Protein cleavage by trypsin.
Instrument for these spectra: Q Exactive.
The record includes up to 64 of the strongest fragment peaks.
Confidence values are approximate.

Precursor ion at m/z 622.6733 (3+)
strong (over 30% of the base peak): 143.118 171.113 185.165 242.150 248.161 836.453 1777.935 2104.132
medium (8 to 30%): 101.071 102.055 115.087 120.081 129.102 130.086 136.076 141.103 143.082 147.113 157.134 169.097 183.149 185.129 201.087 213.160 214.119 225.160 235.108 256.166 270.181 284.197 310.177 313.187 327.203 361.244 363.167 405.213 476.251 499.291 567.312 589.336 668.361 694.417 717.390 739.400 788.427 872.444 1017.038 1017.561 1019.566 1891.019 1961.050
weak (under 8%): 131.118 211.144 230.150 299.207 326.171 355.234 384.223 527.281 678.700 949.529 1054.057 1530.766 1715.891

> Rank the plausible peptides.
IQYAIQAELPATSGLYK - 0.99

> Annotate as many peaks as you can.
836.453 y8, 242.150 b2, 476.251 b4, 147.113 y1, 129.102 y1-H2O, 668.361 y6, 717.390 b6, 739.400 y7, 102.055 immonium E, 130.086 y1-NH3, 136.076 immonium Y, 310.177 y2, 101.071 immonium Q, 589.336 b5, 313.187 internal AIQ, 788.427 b7, 363.167 internal QYA, 405.213 b3, 567.312 y5, 326.171 y6-NH3++, 527.281 internal PATSGL, 949.529 y9, 384.223 internal AIQA
Probable co-eluting peptide: VAVIAAAISEERKEPLDSFVITK/4 at m/z 622.35, with 171.113 b2, 248.161 y2, 270.181 b3, 361.244 y3, 694.417 y6, 1777.935 y15, 1891.019 y16, 2104.132 y19